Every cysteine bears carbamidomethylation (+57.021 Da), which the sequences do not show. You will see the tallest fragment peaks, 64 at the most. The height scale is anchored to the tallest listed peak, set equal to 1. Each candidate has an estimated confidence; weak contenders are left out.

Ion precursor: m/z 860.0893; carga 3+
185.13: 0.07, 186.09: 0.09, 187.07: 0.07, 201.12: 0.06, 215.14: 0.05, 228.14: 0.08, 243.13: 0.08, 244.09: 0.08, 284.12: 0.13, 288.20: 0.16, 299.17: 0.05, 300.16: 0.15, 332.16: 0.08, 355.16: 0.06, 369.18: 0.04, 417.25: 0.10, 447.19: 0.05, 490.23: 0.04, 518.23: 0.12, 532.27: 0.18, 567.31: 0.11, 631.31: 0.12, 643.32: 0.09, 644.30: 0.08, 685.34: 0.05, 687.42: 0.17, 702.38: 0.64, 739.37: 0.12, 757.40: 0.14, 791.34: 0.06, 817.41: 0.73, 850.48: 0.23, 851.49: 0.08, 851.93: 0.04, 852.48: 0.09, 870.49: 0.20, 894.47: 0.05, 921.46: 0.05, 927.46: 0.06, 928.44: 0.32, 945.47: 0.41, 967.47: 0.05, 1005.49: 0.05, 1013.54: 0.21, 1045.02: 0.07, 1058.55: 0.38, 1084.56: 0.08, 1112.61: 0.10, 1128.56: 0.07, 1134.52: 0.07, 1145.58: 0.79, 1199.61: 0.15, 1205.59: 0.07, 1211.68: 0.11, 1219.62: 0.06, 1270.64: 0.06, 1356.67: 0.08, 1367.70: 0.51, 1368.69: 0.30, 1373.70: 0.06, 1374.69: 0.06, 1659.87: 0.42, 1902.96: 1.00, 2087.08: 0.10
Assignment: GELM[+15.9949]ALCTLEAGK[+43.0058]SLQDGIDEIR
How sure: highly likely
Modifications: oxidation on M4 and carbamylation on K13
Elemental formula: C106H180N30O40S2
Monoisotopic mass: 2577.2415 Da
Assignments:
185.13,internal AL
187.07,b2
201.12,internal SL
215.14,internal TL
243.13,internal EL
244.09,internal QD
288.20,y2
300.16,b3
332.16,internal LM[+15.9949]A
417.25,y3
447.19,b4
518.23,b5
532.27,y4
567.31,b6-CH4SO
631.31,b6
685.34,y6-NH3
702.38,y6
791.34,b7
817.41,y7
894.47,y16²⁺
927.46,y8-H2O
928.44,y8-NH3
945.47,y8
1005.49,b9
1058.55,y9
1128.56,y10-NH3
1134.52,b10
1145.58,y10
1356.67,y12-NH3
1373.70,y12

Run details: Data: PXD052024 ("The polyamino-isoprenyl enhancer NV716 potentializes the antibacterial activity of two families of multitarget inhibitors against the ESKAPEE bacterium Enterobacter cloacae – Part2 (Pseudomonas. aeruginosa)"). The origin of the sample is Pseudomonas aeruginosa BWHPSA046. Experimental condition: strain: PAO1; material: total cell lysate; extract: streptavidin enrichment of desthiobiotin-clicked proteins. Digested with trypsin. MS/MS acquired on Q Exactive Plus. Peaks come from MaxQuant's processed lists, in which most multiply charged fragments are given as 1+.